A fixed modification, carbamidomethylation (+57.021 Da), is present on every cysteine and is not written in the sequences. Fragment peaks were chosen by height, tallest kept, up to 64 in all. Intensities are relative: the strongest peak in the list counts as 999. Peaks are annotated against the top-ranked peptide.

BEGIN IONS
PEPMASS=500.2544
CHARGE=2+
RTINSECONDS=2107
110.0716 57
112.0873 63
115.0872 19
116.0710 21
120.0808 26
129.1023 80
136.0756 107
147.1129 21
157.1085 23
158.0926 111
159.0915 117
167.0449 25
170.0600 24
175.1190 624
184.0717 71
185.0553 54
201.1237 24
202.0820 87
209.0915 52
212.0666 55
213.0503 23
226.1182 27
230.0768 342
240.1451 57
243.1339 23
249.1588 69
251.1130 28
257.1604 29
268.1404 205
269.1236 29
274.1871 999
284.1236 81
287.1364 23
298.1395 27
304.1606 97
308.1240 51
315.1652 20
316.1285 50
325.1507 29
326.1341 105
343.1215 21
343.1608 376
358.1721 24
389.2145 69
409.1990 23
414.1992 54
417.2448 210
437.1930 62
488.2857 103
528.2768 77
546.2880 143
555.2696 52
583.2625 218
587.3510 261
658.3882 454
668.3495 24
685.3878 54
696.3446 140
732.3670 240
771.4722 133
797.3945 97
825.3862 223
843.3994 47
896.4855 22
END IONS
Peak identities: y1 +R 175.12; y2 +E 304.16; y3 +L 417.24; y4 +E 546.29; y5 +W 732.37; b2 +[Gln->pyro-Glu]-QR 268.14; b4 +WE 583.26; b5 +L 696.34; b6 +E 825.39; y1-H2O 157.11; y1-NH3 158.09; y2-NH3 287.14; y4-H2O 528.28; y5-NH3++ 358.17; b2-NH3 251.11; b3-NH3 437.19; a2 240.15; a4 555.27; a5 668.35; a6 797.39; imm R-NH3 112.09; imm W 159.09
Sequence: [Gln->pyro-Glu]-QRWELER - near certain, 99%
Modified residues: cyclisation to pyroglutamate on the N-terminus
Molecular formula: C44H66N14O13
Monoisotopic mass: 998.4934 Da
Mass error: +0.9 ppm
Matched intensity: 40%
Bond coverage: 5 of 6
Protein: Trichoplein keratin filament-binding protein (TCHP, Q9BT92)
Protein's organism: Homo sapiens
Neutral mass: 998.494 Da
Order not shown by the fragments: Q1-R2

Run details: Taxon: Homo sapiens. Enzymatic digestion was performed using trypsin. Ion dissociation was performed by HCD.